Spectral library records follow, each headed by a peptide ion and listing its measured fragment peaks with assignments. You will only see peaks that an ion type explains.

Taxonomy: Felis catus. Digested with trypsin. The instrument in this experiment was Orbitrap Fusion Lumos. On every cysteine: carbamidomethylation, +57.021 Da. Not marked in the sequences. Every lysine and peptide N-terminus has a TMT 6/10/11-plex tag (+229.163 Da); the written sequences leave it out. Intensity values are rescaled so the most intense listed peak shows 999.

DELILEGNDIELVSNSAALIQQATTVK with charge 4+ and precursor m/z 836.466
102.0543,66 [imm. E];
215.1378,81 [internal EL-CO];
230.1689,166 [tag ion];
243.1327,182 [internal EL];
287.0970,107 [internal GND];
376.2743,940 [y_1];
416.1399,123 [internal EGND];
474.2372,121 [b_2];
475.3424,422 [y_2];
576.3900,320 [y_3];
587.3221,380 [b_3];
672.4101,61 [a_4];
677.4371,615 [y_4];
700.4055,999 [b_4];
748.4741,460 [y_5];
813.4888,780 [b_5];
876.5311,261 [y_6];
942.5305,678 [b_6];
986.5785,80 [y_7-H2O];
987.5662,129 [y_7-NH3];
999.5527,131 [b_7];
1004.5889,329 [y_7];
1113.5970,117 [b_8];
1117.6722,180 [y_8];
1228.6208,606 [b_9];
1230.7616,66 [y_9];
1341.7013,79 [b_10];
1470.7482,153 [b_11]
Match probability: 0.99

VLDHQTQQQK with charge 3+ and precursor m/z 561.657
101.0704,178 [imm. Q];
110.0706,285 [imm. H];
212.1021,56 [internal QT-H2O];
230.1124,62 [internal QT];
230.1691,240 [tag ion];
329.2372,106 [b_1];
347.7066,293 [b_4++];
376.2744,462 [y_1];
402.7304,86 [b_5-H2O++];
411.7357,651 [b_5++];
442.3212,62 [b_2];
453.2541,361 [b_6-H2O++];
462.2592,308 [b_6++];
486.2751,70 [y_6-H2O++];
487.3060,114 [y_2-NH3];
504.3324,537 [y_2];
517.2827,123 [b_7-H2O++];
517.7764,50 [b_7-NH3++];
526.2888,161 [b_7++];
555.6517,241 [precursor-H2O+++];
555.9805,516 [precursor-NH3+++];
557.3475,999 [b_3];
563.8084,54 [y_7++];
581.8066,47 [b_8-NH3++];
590.3174,74 [b_8++];
614.3798,56 [y_3-H2O];
615.3642,227 [y_3-NH3];
632.3907,569 [y_3];
666.4113,150 [a_4];
676.3969,52 [b_4-H2O];
694.4057,690 [b_4];
743.4220,202 [y_4-NH3];
760.4481,319 [y_4];
794.4664,46 [a_5];
822.4637,118 [b_5];
843.4821,49 [y_5-H2O];
844.4678,64 [y_5-NH3];
861.4950,485 [y_5];
972.5284,65 [y_6-NH3];
989.5538,49 [y_6]
Match probability: 0.99